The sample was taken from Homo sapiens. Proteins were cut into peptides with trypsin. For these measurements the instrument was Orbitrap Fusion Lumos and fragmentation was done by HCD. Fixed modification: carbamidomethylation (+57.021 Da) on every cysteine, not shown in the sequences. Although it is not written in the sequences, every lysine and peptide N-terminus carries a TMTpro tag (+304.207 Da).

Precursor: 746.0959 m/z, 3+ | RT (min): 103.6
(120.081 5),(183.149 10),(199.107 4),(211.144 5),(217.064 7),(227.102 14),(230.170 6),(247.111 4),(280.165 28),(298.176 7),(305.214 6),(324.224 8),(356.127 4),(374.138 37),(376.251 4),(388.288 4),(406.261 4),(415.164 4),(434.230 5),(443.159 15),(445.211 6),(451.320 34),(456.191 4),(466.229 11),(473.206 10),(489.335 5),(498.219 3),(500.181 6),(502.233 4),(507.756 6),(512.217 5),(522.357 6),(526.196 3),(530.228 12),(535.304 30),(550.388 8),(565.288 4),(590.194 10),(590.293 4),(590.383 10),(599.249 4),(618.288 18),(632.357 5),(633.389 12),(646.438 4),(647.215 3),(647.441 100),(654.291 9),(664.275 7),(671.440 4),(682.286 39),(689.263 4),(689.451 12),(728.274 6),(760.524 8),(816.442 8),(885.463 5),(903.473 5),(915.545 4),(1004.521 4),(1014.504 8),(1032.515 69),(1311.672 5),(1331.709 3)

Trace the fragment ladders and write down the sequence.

A neutral mass of 2235.266 Da follows from the precursor at m/z 746.0959 with charge 3+.

Beginning at water plus a proton (19.018), read the y ions from the C-terminus:
y1 451.320: +432.302 = K(+304.21)
y2 550.388: +99.068 = V
y3 647.441: +97.053 = P
y4 760.524: +113.083 = L/I
End of the y ladder to MH+: 1475.75 = a gap that this step does not resolve

Start at 1.007 (a proton) and follow the b series from the N-terminus:
b1 406.261: +405.254 = T with the terminal +304.21
b2 535.304: +129.043 = E
b3 632.357: +97.053 = P
b5 816.442: +184.085 = a gap, perhaps P + S
b6 903.473: +87.031 = S
b7 1032.515: +129.042 = E

Given the precursor mass, the b ion at 1032.515 and the y ion at 760.524 break bonds that are 444.24 apart: a gap that this step does not resolve

What the steps support is TEP<gap 184.085>SE<gap 444.24>LPVK; they leave the rest open. L stands for leucine or isoleucine, which have the same mass.

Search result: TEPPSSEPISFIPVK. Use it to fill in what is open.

The gap of 184.085 is PS, calculated 184.085.
The gap of 444.24 is PISF, calculated 444.237.
Whole peptide: calculated 2235.265 Da, measured 2235.266.

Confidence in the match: almost certain
Peak labels: 120.081 immonium F; 183.149 internal PI-CO; 199.107 internal EP-CO; 211.144 internal PI; 227.102 internal EP; 280.165 internal PIS-H2O; 298.176 internal PIS; 305.214 intact tag; 324.224 y3(2+); 406.261 b1; 451.320 y1; 498.219 internal PPSSE; 535.304 b2; 550.388 y2; 632.357 b3; 647.441 y3; 760.524 y4; 816.442 b5; 885.463 b6-H2O; 903.473 b6; 1004.521 a7; 1014.504 b7-H2O; 1032.515 b7; 1311.672 b10-H2O